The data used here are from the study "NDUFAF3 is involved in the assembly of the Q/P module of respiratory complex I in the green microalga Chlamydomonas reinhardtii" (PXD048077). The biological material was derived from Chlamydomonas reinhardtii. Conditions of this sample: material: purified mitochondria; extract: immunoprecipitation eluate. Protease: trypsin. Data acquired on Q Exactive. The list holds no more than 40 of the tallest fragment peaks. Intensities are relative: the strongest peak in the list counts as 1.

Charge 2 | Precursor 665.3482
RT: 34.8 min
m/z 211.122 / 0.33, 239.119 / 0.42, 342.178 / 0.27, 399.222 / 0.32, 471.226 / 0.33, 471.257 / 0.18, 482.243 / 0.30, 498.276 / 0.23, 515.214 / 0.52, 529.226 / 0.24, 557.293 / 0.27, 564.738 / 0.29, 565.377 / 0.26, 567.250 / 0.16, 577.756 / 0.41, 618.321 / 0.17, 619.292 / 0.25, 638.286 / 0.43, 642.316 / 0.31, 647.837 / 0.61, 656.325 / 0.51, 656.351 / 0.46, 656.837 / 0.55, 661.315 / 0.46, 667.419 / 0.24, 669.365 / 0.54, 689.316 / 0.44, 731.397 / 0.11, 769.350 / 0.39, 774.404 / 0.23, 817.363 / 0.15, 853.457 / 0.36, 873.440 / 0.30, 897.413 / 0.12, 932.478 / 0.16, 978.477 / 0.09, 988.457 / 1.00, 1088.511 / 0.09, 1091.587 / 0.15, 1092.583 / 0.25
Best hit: HTLGFLPSTNDK
Probability correct: 0.90
Modifications: none; Matched intensity: 27%; Cleavages seen: 5 of 11; Precursor neutral mass: 1328.682 Da
Peak labels:
m/z 211.122 / 0.33 = a2, 239.119 / 0.42 = ?, 342.178 / 0.27 = ?, 399.222 / 0.32 = internal-LPST, 471.226 / 0.33 = ?, 471.257 / 0.18 = ?, 482.243 / 0.30 = ?, 498.276 / 0.23 = ?, 515.214 / 0.52 = ?, 529.226 / 0.24 = ?, 557.293 / 0.27 = ?, 564.738 / 0.29 = ?, 565.377 / 0.26 = ?, 567.250 / 0.16 = ?, 577.756 / 0.41 = ?, 618.321 / 0.17 = ?, 619.292 / 0.25 = ?, 638.286 / 0.43 = ?, 642.316 / 0.31 = ?, 647.837 / 0.61 = ?, 656.325 / 0.51 = ?, 656.351 / 0.46 = precursor-H2O 2+, 656.837 / 0.55 = precursor-NH3 2+, 661.315 / 0.46 = y6, 667.419 / 0.24 = ?, 669.365 / 0.54 = b6, 689.316 / 0.44 = ?, 731.397 / 0.11 = ?, 769.350 / 0.39 = ?, 774.404 / 0.23 = y7, 817.363 / 0.15 = ?, 853.457 / 0.36 = b8, 873.440 / 0.30 = ?, 897.413 / 0.12 = ?, 932.478 / 0.16 = ?, 978.477 / 0.09 = y9, 988.457 / 1.00 = ?, 1088.511 / 0.09 = ?, 1091.587 / 0.15 = y10, 1092.583 / 0.25 = ?